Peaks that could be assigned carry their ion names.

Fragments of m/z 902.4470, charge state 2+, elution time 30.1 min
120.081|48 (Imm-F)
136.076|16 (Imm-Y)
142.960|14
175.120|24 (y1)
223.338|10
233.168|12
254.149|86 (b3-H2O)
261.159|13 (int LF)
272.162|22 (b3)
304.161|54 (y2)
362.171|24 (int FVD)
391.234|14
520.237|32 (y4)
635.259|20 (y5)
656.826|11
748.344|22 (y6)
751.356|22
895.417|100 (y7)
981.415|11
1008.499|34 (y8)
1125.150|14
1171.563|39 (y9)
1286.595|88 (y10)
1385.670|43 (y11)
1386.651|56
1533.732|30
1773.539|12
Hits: {"ASLFVDYIFLDTDER": "confident"}
Mods: none
Chemical formula: C83H122N18O27
Calculated mass: 1802.8727 Da
Share of listed intensity explained: 76%
Bonds covered: 11 of 14
Cleavage: one end was not made by the enzyme
Residues whose order the peaks leave open: A1-L3, T12-D13

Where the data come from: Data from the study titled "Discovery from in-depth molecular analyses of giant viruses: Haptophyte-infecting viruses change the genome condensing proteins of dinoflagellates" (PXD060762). Material from Prymnesium kappa virus was analysed. Sample details: strain: RF02; material: purified virions. Cleavage enzyme: trypsin. Peptides were fragmented with HCD and the spectra were recorded on Orbitrap Exploris 240.